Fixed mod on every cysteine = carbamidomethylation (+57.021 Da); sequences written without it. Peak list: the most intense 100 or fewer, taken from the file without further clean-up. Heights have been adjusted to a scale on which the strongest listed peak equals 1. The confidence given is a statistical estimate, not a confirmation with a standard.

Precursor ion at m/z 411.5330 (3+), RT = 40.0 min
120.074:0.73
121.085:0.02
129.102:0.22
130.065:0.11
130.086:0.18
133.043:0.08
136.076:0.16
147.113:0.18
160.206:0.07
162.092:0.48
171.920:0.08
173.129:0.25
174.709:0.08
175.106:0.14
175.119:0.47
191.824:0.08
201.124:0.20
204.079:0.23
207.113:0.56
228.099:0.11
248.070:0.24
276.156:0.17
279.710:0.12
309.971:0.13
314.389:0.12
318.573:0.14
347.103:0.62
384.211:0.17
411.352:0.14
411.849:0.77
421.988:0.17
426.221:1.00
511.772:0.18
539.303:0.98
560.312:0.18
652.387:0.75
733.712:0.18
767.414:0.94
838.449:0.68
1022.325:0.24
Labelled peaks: y1 = 175.12, y3 = 426.22, y4 = 539.30, y5 = 652.39, y6 = 767.41, y6²⁺ = 384.21, y7 = 838.45, a2 = 207.11, int. SC = 248.07, int. CAD = 347.10, imm(C(cam)) = 133.04
Likeliest peptide: FSCADILNHR, probability 0.99
Chemical formula: C52H81N17O16S; Mass error: +0.3 ppm; Share of listed intensity explained: 53%; Cleavages seen: 6 of 9; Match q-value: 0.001; Taxon: Plasmodium falciparum; Order not shown by the fragments: F1-C3, N8-H9

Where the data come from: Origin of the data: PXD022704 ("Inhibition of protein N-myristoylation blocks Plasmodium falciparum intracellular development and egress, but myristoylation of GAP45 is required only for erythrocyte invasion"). The sample was prepared from Plasmodium falciparum 3D7. Sample conditions: strain: 3D7; material: schizont-stage parasites (saponin-lysed infected erythrocytes); treatment: vehicle (DMSO); time: 11 hours labelling, 34 to 45 hours post-invasion; medium: RPMI 1640 with Albumax II; extract: YnMyr-labelled proteins, neutravidin enriched. Cleavage enzyme: trypsin. Note that the instrument was Q Exactive.